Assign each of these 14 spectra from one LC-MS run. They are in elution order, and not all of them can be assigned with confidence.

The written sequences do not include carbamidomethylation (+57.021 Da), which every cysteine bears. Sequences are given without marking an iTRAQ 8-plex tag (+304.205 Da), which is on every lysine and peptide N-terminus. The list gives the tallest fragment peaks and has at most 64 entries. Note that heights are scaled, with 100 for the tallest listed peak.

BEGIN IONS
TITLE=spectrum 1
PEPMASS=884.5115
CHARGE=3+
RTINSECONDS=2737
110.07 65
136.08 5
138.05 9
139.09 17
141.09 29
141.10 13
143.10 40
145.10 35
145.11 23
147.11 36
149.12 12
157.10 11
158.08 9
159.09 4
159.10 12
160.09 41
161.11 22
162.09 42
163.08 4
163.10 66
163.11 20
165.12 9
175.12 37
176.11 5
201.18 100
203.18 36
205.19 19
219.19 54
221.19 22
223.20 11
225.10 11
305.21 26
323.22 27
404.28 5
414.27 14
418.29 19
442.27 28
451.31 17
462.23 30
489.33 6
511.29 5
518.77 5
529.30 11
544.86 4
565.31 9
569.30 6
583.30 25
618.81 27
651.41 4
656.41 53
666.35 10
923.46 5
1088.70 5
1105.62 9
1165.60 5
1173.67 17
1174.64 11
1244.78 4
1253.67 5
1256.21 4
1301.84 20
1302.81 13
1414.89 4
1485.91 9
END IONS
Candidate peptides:
* HSHAGELEALGGVKPAVLTR picked at isotope +1, near certain, 99%
Mods: only the fixed ones
Share of listed intensity explained: 32%
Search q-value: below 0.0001
Fragment annotation: 110.07 (immonium H), 656.41 (y6), 175.12 (y1), 462.23 (b6^2), 442.27 (b1), 618.81 (b9^2), 305.21 (intact tag), 583.30 (b8^2), 1301.84 (y10), 414.27 (a1), 529.30 (b2), 666.35 (b3), 1485.91 (y12), 518.77 (b7^2), 1088.70 (y7), 1165.60 (b8), 923.46 (b6), 511.29 (b2-H2O), 1244.78 (y9), 544.86 (y7^2), 651.41 (y10^2), 1414.89 (y11)

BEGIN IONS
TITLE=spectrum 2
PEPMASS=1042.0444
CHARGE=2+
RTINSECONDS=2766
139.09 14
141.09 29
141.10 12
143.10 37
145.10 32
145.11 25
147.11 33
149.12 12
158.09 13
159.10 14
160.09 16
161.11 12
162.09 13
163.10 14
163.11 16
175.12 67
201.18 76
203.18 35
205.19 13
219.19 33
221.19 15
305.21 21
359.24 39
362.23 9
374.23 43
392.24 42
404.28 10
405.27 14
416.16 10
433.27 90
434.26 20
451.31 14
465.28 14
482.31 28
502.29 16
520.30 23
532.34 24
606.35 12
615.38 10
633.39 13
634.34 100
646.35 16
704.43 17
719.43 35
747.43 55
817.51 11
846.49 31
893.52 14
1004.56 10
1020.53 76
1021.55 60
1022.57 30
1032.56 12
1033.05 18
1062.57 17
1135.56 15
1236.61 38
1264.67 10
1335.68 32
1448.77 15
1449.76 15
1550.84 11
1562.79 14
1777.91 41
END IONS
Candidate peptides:
* SQNIVTDSSSLSAEAIR picked at isotope +1, near certain, 99%
Mods: only the fixed ones
Share of listed intensity explained: 42%
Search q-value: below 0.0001
Fragment annotation: 634.34 (b3), 1020.53 (y10), 175.12 (y1), 747.43 (b4), 392.24 (b1), 359.24 (y3), 1236.61 (y12), 719.43 (a4), 1335.68 (y13), 846.49 (b5), 520.30 (b2), 1033.05 (p-NH3^2), 1062.57 (b7), 646.35 (y6), 502.29 (b2-H2O), 1135.56 (y11), 1449.76 (y14+i), 1448.77 (y14), 1562.79 (y15), 158.09 (y1-NH3), 606.35 (a3), 1032.56 (p-H2O^2)

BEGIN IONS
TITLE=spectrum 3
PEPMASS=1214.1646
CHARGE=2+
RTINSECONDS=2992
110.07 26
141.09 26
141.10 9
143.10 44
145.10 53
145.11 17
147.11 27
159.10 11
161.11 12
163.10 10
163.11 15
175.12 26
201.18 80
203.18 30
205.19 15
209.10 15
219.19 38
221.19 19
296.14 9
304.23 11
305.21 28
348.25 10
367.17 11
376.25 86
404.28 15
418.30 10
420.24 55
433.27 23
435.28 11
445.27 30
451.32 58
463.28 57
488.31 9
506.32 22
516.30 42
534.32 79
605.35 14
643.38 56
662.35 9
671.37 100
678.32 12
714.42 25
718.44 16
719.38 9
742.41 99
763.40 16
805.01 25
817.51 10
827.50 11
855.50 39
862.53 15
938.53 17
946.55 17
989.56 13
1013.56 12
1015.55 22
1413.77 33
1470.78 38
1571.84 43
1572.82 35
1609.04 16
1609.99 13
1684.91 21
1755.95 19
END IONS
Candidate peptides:
* ASAHAITGPPTELITSEVTAR picked at isotope +1, near certain, 99%
Mods: only the fixed ones
Share of listed intensity explained: 55%
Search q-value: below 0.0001
Fragment annotation: 671.37 (b4), 742.41 (b5), 376.25 (b1), 534.32 (b3), 463.28 (b2), 643.38 (a4), 1571.84 (y15), 516.30 (b3-H2O), 855.50 (b6), 1470.78 (y14), 1413.77 (y13), 445.27 (b2-H2O), 175.12 (y1), 110.07 (immonium H), 714.42 (a5), 506.32 (a3), 1684.91 (y16), 1755.95 (y17), 938.53 (b7-H2O), 763.40 (y7), 209.10 (internal AH), 989.56 (y9), 1013.56 (b8), 827.50 (a6), 367.17 (internal SAHA), 435.28 (a2), 348.25 (a1), 296.14 (internal SAH), 662.35 (y6), 719.38 (b12^2)

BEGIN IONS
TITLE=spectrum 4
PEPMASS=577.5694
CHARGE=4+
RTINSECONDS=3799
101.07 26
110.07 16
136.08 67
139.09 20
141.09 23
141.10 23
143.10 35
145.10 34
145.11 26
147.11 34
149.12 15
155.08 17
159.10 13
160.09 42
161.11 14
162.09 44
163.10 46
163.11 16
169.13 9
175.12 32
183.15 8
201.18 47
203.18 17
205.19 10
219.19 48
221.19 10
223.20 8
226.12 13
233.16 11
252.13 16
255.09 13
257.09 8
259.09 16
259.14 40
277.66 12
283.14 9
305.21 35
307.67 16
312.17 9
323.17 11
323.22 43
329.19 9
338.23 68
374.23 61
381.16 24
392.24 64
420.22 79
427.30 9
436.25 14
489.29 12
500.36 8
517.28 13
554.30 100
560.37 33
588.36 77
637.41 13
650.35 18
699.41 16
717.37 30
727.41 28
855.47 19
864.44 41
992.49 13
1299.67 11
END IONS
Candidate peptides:
* SPVPPGPAPPLQFYPQGPR picked at isotope +1, near certain, 99%
Mods: only the fixed ones
Share of listed intensity explained: 43%
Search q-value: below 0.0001
Fragment annotation: 554.30 (y5), 420.22 (internal PPGPA), 588.36 (b3), 136.08 (immonium Y), 392.24 (b1), 864.44 (y7), 305.21 (intact tag), 560.37 (a3), 175.12 (y1), 717.37 (y6), 101.07 (immonium Q), 650.35 (y11^2), 252.13 (internal PPG), 436.25 (internal PPLQ), 992.49 (y8), 517.28 (internal PPGPAP), 226.12 (internal GPA), 489.29 (b2), 277.66 (y5^2), 323.17 (internal PGPA), 1299.67 (y11), 312.17 (y3-NH3), 329.19 (y3)

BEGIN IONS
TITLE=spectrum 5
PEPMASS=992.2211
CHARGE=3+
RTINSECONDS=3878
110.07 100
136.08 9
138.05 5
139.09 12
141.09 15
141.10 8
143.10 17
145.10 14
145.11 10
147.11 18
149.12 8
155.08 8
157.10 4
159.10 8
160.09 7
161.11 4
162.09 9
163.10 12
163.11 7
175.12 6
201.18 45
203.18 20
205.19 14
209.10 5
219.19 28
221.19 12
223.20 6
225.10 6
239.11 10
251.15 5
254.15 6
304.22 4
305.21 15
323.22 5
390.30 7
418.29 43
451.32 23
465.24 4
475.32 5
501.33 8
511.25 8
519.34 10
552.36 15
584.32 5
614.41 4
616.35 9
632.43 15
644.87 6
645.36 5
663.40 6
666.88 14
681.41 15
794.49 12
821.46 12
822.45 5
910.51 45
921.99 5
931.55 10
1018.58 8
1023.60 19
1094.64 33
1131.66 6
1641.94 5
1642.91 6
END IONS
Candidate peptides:
* LTLYDIAHTPGVAADLSHIETK picked at isotope +1, near certain, 99%
Mods: only the fixed ones
Share of listed intensity explained: 60%
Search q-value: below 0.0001
Fragment annotation: 110.07 (immonium H), 910.51 (b5), 418.29 (b1), 1094.64 (b7), 451.32 (y1), 1023.60 (b6), 681.41 (y3), 552.36 (y2), 632.43 (b3), 305.21 (intact tag), 666.88 (b9^2), 794.49 (y4), 821.46 (y13^2), 519.34 (b2), 931.55 (y5), 239.11 (internal HT), 616.35 (b8^2), 136.08 (immonium Y), 511.25 (internal PGVAAD), 155.08 (internal PG), 1018.58 (y6), 501.33 (b2-H2O), 390.30 (a1), 254.15 (internal PGV), 1131.66 (y7), 225.10 (internal SH), 663.40 (y3-H2O), 209.10 (internal AH), 251.15 (internal HI), 921.99 (b15^2), 614.41 (b3-H2O), 157.10 (internal GV)

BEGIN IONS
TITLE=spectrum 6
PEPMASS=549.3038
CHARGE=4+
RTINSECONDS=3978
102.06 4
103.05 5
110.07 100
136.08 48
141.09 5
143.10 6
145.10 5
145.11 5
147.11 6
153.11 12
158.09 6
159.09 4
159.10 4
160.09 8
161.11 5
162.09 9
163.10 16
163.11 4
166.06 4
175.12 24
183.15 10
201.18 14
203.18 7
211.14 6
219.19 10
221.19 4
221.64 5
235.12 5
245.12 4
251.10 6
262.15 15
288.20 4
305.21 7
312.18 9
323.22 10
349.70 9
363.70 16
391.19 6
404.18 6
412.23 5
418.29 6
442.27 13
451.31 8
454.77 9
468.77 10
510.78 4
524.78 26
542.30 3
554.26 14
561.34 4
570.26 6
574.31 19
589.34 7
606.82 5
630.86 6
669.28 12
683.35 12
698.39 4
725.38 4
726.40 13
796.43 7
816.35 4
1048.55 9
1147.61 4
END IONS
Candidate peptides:
* TRDELEVIHLIEEHR picked at isotope +1, near certain, 99%
Mods: only the fixed ones
Share of listed intensity explained: 36%
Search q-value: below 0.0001
Fragment annotation: 110.07 (immonium H), 524.78 (b6^2), 175.12 (y1), 574.31 (b7^2), 683.35 (y5), 312.18 (y2), 1048.55 (b6), 796.43 (y6), 158.09 (y1-NH3), 570.26 (y4), 630.86 (b8^2), 102.06 (immonium E), 1147.61 (b7)

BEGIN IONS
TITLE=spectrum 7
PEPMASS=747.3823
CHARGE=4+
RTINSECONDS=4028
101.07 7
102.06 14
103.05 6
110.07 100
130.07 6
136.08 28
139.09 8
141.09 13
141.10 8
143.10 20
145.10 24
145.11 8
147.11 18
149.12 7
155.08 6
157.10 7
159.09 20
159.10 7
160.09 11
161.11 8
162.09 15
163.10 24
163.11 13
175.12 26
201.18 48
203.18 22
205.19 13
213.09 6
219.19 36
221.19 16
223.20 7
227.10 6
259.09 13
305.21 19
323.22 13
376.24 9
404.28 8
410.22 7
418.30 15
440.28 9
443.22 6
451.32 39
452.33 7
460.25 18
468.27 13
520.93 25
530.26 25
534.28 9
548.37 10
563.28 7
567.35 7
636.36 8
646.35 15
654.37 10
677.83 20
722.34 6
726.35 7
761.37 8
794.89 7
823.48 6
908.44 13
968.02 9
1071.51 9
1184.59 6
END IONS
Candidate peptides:
* YVSHFETEGPHVLLYFDSVPTSR picked at isotope +2, near certain, 99%
Mods: only the fixed ones
Share of listed intensity explained: 41%
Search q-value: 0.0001
Fragment annotation: 110.07 (immonium H), 136.08 (immonium Y), 175.12 (y1), 530.26 (b11^3), 677.83 (b9^2), 305.21 (intact tag), 460.25 (y4), 646.35 (y6), 102.06 (immonium E), 468.27 (b1), 908.44 (y8), 654.37 (b3), 1071.51 (y9), 534.28 (b6^2), 440.28 (a1), 761.37 (y7), 636.36 (b3-H2O), 563.28 (b12^3), 726.35 (b10^2), 794.89 (b11^2), 567.35 (b2), 443.22 (y4-NH3), 1184.59 (y10)

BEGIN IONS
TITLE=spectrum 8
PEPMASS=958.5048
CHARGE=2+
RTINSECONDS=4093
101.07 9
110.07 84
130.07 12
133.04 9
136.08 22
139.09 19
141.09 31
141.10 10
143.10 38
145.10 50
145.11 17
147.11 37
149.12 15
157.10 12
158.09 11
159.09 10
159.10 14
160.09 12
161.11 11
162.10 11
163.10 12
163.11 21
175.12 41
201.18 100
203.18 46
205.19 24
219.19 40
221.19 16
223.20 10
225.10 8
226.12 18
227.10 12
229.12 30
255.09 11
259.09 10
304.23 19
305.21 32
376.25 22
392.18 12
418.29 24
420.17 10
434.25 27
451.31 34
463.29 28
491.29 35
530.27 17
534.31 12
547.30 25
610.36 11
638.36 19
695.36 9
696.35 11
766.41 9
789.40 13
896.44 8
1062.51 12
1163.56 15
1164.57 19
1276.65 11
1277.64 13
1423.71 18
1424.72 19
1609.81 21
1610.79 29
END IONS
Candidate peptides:
* WFLTCINQPQFR picked at isotope +2, near certain, 99%
Mods: only the fixed ones
Share of listed intensity explained: 24%
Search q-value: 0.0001
Fragment annotation: 175.12 (y1), 491.29 (b1), 463.29 (a1), 547.30 (y4), 1424.72 (y11+i), 638.36 (b2), 1164.57 (y9+i), 1423.71 (y11), 530.27 (y4-NH3), 1163.56 (y9), 1277.64 (y10+i), 789.40 (y6), 1062.51 (y8), 1276.65 (y10), 610.36 (a2), 158.09 (y1-NH3), 159.09 (immonium W), 101.07 (immonium Q), 133.04 (immonium C(cam))

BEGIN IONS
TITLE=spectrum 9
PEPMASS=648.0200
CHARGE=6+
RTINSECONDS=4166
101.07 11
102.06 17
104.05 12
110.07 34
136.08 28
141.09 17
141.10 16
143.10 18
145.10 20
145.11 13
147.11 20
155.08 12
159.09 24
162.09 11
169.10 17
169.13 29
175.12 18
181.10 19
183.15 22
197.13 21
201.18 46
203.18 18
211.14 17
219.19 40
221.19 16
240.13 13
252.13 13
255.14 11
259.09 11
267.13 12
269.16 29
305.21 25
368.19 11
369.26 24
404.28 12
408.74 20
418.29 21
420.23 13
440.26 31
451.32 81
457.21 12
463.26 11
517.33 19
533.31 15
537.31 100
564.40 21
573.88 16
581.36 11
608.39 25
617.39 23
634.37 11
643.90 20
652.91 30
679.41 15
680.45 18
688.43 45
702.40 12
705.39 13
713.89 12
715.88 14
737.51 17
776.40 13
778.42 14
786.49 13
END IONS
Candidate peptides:
* KPAAGLSAAPVPTAPAAGAPLMDFGN[+0.9840]DFVPPAPR picked at isotope +2, toss-up, 50%
* KPAAGLSAAPVPTAPAAGAPLMDFGNDFVPPAPR picked at isotope +3, long shot, 35%
The extra dalton could be deamidation or an isotope peak.
Fragment annotation (first sequence): 537.31 (y5), 688.43 (b9^2), 440.26 (y4), 652.91 (b8^2), 269.16 (y5^2), 608.39 (b7-H2O^2), 369.26 (b1^2), 617.39 (b7^2), 643.90 (b8-H2O^2), 517.33 (b5^2), 175.12 (y1), 737.51 (b1), 573.88 (b6^2), 786.49 (b11^2), 240.13 (internal PAA), 104.05 (immonium M), 457.21 (internal PLMD), 368.19 (internal PAAGA), 255.14 (y2-NH3)

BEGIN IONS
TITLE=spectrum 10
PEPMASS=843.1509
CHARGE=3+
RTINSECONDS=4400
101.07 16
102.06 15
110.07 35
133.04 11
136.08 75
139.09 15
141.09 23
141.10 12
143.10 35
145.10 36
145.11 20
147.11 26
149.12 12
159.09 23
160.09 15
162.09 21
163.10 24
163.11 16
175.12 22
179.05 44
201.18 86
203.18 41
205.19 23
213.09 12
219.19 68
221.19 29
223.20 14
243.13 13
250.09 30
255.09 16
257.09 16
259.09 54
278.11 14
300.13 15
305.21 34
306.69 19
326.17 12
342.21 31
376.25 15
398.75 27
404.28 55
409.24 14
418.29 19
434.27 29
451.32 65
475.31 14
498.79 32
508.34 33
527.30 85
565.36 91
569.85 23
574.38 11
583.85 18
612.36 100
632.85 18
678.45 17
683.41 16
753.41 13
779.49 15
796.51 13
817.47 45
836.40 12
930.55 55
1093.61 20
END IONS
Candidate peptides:
* VGLNELYNGQILETIGGK picked at isotope +1, near certain, 98%
Mods: only the fixed ones
Share of listed intensity explained: 30%
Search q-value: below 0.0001
Fragment annotation: 565.36 (y3), 136.08 (immonium Y), 451.32 (y1), 404.28 (b1), 930.55 (b6), 817.47 (b5), 305.21 (intact tag), 508.34 (y2), 1093.61 (b7), 678.45 (y4), 101.07 (immonium Q), 300.13 (internal NGQ), 779.49 (y5), 102.06 (immonium E), 574.38 (b3)

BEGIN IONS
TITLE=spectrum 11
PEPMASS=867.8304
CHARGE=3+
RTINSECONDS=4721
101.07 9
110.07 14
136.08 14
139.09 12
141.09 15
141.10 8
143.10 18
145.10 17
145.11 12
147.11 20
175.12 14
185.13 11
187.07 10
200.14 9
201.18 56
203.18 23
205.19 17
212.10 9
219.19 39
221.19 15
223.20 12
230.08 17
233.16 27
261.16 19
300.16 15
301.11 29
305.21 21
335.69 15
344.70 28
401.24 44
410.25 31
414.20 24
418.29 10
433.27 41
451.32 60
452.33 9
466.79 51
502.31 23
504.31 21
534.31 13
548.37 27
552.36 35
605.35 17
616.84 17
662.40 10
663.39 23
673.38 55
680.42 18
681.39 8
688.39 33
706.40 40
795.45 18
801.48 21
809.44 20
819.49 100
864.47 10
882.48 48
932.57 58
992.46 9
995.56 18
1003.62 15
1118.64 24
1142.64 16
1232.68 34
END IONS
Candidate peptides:
* QATTIIADNIIFLSDQTK picked at isotope +1, near certain, 99%
Mods: only the fixed ones
Share of listed intensity explained: 54%
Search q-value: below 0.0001
Fragment annotation: 819.49 (b5), 451.32 (y1), 932.57 (b6), 882.48 (y5), 433.27 (b1), 706.40 (b4), 552.36 (y2), 1232.68 (b9), 688.39 (b4-H2O), 301.11 (internal ADN), 233.16 (internal IF-CO), 414.20 (internal IADN), 1118.64 (b8), 663.39 (y3-NH3), 801.48 (b5-H2O), 504.31 (b2), 305.21 (intact tag), 261.16 (internal IF), 995.56 (y6), 680.42 (y3), 795.45 (y4), 605.35 (b3), 230.08 (internal DN), 1142.64 (y7), 300.16 (internal IAD), 185.13 (internal IA), 187.07 (internal AD), 864.47 (y5-H2O), 101.07 (immonium Q)

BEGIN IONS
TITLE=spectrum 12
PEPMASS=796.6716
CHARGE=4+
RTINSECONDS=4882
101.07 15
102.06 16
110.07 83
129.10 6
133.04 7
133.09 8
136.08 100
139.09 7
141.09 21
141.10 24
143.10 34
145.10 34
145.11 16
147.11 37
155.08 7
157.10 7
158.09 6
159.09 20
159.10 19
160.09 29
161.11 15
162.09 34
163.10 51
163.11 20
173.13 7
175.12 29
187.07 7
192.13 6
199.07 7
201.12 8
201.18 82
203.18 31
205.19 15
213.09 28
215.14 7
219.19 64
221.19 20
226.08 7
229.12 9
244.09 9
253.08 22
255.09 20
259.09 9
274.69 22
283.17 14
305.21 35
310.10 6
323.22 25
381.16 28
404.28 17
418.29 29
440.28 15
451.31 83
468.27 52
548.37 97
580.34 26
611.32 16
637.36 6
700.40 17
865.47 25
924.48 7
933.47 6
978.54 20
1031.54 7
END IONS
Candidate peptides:
* FQGLDLNEELYLGGYPDYGAIPK picked at isotope +3, likely, 65%
Fragment annotation: 136.08 (immonium Y), 548.37 (y2), 451.31 (y1), 468.27 (y6-NH3^2), 305.21 (intact tag), 580.34 (b2), 865.47 (b5), 274.69 (y2^2), 978.54 (b6), 102.06 (immonium E), 101.07 (immonium Q), 637.36 (b3)

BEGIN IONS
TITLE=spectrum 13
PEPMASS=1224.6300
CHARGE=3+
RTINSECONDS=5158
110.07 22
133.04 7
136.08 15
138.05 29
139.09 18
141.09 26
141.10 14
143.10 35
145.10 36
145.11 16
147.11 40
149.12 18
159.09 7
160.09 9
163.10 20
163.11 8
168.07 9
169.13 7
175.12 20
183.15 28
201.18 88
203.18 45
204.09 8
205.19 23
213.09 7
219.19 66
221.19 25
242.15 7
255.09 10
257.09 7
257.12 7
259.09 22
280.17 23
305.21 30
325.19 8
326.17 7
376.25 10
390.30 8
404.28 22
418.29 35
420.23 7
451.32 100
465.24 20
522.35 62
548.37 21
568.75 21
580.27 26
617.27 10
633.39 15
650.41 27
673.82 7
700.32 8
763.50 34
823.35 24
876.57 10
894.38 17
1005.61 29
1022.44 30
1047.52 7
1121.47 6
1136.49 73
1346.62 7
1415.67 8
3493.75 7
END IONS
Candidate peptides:
* CDQDAQNPLSAGLQGACLMETVELLQAK picked at isotope +3, very likely, 90%
Mods: only the fixed ones
Share of listed intensity explained: 38%
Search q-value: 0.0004
Fragment annotation: 451.32 (y1), 1136.49 (b7), 522.35 (y2), 763.50 (y4), 305.21 (intact tag), 1022.44 (b6), 1005.61 (y6), 650.41 (y3), 580.27 (b2), 823.35 (b4), 465.24 (b1), 894.38 (b5), 633.39 (y3-NH3), 876.57 (y5), 325.19 (internal NPL), 1346.62 (b9), 133.04 (immonium C(cam)), 242.15 (internal AGL), 257.12 (internal QGA)

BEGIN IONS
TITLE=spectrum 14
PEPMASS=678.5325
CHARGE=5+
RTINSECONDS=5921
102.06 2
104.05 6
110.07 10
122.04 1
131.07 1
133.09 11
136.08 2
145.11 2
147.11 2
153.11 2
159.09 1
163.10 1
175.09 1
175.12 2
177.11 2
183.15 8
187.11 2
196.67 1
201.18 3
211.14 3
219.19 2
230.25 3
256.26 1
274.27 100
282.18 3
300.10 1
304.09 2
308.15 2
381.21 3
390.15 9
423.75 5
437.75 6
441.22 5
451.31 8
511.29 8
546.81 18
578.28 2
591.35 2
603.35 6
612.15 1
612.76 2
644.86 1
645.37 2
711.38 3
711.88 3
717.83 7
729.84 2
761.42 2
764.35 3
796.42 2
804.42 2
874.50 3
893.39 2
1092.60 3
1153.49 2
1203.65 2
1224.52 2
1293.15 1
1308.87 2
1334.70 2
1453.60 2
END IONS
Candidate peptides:
* RGENLFAITDEGMDVPLAMEEWHHER picked at isotope +2, near certain, 99%
Mods: only the fixed ones
Share of listed intensity explained: 37%
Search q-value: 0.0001
Fragment annotation: 546.81 (b7^2), 110.07 (immonium H), 511.29 (b6^2), 717.83 (y11^2), 603.35 (b8^2), 437.75 (b5^2), 104.05 (immonium M), 441.22 (y3), 381.21 (b4^2), 282.18 (internal PLA), 1092.60 (b7), 711.88 (b10^2+i), 764.35 (y5), 874.50 (b5), 711.38 (b10^2), 645.37 (b9-NH3^2), 102.06 (immonium E), 1224.52 (y9), 175.12 (y1), 893.39 (y6), 1153.49 (y8), 612.76 (y9^2), 578.28 (y4), 761.42 (b4), 304.09 (internal GMD), 804.42 (b12^2), 159.09 (immonium W), 644.86 (b9-H2O^2)

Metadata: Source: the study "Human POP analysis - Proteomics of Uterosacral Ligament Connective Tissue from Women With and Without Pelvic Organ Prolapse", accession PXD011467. The sample material stems from Homo sapiens. Peptides were produced with trypsin as the protease. The mass spectrometer used for acquisition was Q Exactive.